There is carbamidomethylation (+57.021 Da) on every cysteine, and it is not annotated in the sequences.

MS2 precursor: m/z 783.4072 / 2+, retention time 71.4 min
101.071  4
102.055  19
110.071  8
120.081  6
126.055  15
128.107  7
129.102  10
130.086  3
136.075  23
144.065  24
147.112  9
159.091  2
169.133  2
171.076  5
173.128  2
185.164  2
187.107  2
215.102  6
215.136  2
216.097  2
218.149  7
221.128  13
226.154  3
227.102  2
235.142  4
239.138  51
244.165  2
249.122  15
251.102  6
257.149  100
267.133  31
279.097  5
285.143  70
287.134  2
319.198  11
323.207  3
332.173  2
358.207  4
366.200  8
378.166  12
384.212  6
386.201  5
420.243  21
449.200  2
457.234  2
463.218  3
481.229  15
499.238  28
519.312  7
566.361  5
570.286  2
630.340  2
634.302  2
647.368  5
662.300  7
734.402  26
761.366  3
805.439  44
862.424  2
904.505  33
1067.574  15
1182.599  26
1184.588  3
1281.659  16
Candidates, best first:
1) [Acetyl]-EIVDYVASQVTTAK [75%]
2) something else [25%]
Precursor neutral mass: 1564.800 Da
Peak assignments:
147.112,y1+
218.149,y2+
319.198,y3+
420.243,y4+
519.312,y5+
647.368,y6+
734.402,y7+
805.439,y8+
904.505,y9+
1067.574,y10+
1182.599,y11+
1281.659,y12+
285.143,b2+
384.212,b3+
499.238,b4+
662.300,b5+
761.366,b6+
129.102,y1-H2O+
130.086,y1-NH3+
630.340,y6-NH3+
267.133,b2-H2O+
366.200,b3-H2O+
481.229,b4-H2O+
144.065,a1+
257.149,a2+
634.302,a5+
187.107,int VD-CO
215.102,int VD
216.097,int SQ
251.102,int DY-CO
279.097,int DY
287.134,int ASQ
378.166,int VDY
386.201,int VASQ
449.200,int DYVA
101.071,imm(Q)
102.055,imm(E)
136.075,imm(Y)

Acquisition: Proteins were subjected to digestion with trypsin. MS instrument: Q Exactive | fragmentation: HCD.